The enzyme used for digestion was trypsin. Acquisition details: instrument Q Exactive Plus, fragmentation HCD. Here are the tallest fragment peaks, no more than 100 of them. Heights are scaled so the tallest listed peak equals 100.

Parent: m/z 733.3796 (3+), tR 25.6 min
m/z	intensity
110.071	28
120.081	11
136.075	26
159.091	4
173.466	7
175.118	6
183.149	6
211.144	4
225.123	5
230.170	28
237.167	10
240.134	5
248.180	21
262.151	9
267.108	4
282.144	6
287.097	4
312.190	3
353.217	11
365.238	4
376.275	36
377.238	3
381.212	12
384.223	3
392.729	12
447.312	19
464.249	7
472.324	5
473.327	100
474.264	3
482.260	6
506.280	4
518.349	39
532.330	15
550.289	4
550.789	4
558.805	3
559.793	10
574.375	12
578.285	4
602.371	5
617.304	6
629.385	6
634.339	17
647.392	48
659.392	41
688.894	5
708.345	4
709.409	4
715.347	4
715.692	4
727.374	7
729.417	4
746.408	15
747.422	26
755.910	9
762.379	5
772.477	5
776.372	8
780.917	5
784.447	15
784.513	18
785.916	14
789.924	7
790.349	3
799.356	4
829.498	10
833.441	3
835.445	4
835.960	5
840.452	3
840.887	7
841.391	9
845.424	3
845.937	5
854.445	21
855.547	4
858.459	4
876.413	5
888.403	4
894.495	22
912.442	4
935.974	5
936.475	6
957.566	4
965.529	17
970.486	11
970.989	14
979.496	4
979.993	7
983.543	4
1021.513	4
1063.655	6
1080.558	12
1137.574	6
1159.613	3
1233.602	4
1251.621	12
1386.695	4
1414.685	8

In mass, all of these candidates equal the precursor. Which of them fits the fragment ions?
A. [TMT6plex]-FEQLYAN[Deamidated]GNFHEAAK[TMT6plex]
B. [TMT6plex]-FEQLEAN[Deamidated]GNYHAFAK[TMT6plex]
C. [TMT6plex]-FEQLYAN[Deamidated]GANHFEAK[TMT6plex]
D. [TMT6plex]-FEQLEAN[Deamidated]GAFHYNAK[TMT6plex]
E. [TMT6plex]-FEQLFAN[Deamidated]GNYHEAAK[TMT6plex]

Answer E: [TMT6plex]-FEQLFAN[Deamidated]GNYHEAAK[TMT6plex]. The number of matched b and y ions is 14 for A, 10 for B, 7 for C, 8 for D and 23 for E.

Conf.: 99%
Peaks accounted for:
m/z 376.275: y(1)
m/z 447.312: y(2)
m/z 518.349: y(3)
m/z 647.392: y(4)
m/z 784.447: y(5)
m/z 392.729: y(5)²⁺
m/z 474.264: y(6)²⁺
m/z 559.793: y(8)²⁺
m/z 1233.602: y(9)
m/z 617.304: y(9)²⁺
m/z 377.238: b(1)
m/z 506.280: b(2)
m/z 634.339: b(3)
m/z 747.422: b(4)
m/z 894.495: b(5)
m/z 965.529: b(6)
m/z 1080.558: b(7)
m/z 1137.574: b(8)
m/z 1251.621: b(9)
m/z 1414.685: b(10)
m/z 776.372: b(11)²⁺
m/z 840.887: b(12)²⁺
m/z 876.413: b(13)²⁺
m/z 629.385: y(4)-H2O
m/z 550.789: y(8)-H2O²⁺
m/z 729.417: b(4)-H2O
m/z 1386.695: a(10)
m/z 727.374: prec-H2O³⁺
m/z 267.108: internal-HE
m/z 287.097: internal-N[Deamidated]GN
m/z 110.071: immonium H
m/z 120.081: immonium F
m/z 136.075: immonium Y
m/z 230.170: whole tag
m/z 841.391: b(12)²⁺ iso1